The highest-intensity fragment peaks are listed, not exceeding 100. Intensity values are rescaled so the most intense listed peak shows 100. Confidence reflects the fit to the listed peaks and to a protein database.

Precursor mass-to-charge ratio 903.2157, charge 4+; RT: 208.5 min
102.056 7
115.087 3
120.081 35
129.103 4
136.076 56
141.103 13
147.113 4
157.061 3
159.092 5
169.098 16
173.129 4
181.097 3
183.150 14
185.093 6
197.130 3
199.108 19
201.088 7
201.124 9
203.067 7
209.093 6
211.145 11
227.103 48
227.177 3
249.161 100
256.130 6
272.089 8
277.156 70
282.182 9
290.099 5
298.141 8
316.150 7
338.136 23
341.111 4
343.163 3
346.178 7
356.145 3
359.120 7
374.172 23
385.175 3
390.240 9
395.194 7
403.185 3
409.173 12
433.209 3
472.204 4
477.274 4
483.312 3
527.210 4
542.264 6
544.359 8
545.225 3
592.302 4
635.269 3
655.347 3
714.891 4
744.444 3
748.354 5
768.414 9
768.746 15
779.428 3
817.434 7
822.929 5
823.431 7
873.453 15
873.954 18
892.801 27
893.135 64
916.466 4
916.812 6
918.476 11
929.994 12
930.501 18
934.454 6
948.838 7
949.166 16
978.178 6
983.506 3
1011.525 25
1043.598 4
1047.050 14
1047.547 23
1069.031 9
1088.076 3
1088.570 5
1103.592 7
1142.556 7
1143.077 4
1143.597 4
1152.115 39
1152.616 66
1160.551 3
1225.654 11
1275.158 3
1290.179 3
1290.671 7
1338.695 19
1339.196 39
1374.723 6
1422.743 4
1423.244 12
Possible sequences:
#1 YILSDSSPAPEFPLAYLTSENRDIWAELRQK, probability 99%
PTMs: none
Chemical formula: C164H249N41O51
Calculated monoisotopic mass: 3608.8151 Da
Error: +5.1 ppm
Matched intensity: 87%
Backbone bonds with an ion: 20 of 30
Source protein: Carnitine O-palmitoyltransferase 2, mitochondrial (CPT2, P23786)
Residues: 275-305
Precursor neutral mass: 3608.834 Da
Peaks accounted for: 102.06 Imm-E, 120.08 Imm-F, 129.10 y1-H2O, 136.08 Imm-Y, 141.10 internal PA-CO, 147.11 y1, 159.09 Imm-W, 169.10 internal PA, 173.13 internal LS-CO, 183.15 internal PL-CO, 185.09 internal SP, 199.11 internal PE-CO, 201.09 internal AE, 201.12 internal LS, 203.07 internal SD, 209.09 internal PE-H2O, 211.15 internal PL, 227.10 internal PE, 227.18 internal IL, 249.16 a2, 256.13 internal SPA, 272.09 internal SDS-H2O, 277.16 b2, 282.18 internal PLA, 290.10 internal SDS, 298.14 internal APE, 316.15 internal LSD, 343.16 internal SSPA, 374.17 internal PEF, 390.24 b3, 395.19 internal PAPE, 403.19 internal LSDS, 477.27 b4, 542.26 internal PAPEF, 544.36 y4, 592.30 b5, 655.35 internal PEFPLA, 714.89 y11(2+), 744.44 y6, 748.35 b7-H2O, 768.41 y19(3+), 768.75 y19(3+) isotope, 817.43 y20(3+), 822.93 y13(2+), 823.43 y13(2+) isotope, 873.45 y14(2+), 873.95 y14(2+) isotope, 892.80 y22(3+), 893.14 y22(3+) isotope, 929.99 y15(2+), 930.50 y15(2+) isotope, 934.45 b9, 948.84 y24(3+), 949.17 y24(3+) isotope, 1011.53 y16(2+), 1043.60 y8, 1047.05 y17(2+), 1047.55 y17(2+) isotope, 1103.59 y18(2+), 1143.60 y19-NH3(2+), 1152.12 y19(2+), 1152.62 y19(2+) isotope, 1160.55 b11, 1225.65 y20(2+), 1290.18 y21(2+), 1290.67 y21(2+) isotope, 1338.70 y22(2+), 1339.20 y22(2+) isotope, 1422.74 y24(2+), 1423.24 y24(2+) isotope

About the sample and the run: Sample origin: Homo sapiens. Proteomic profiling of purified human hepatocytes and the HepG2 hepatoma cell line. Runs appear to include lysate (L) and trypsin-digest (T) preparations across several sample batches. Recorded for this sample: method: Q Exactive, LC-MS/MS. Enzymatic digestion was performed using trypsin. Note that fragmentation was by HCD.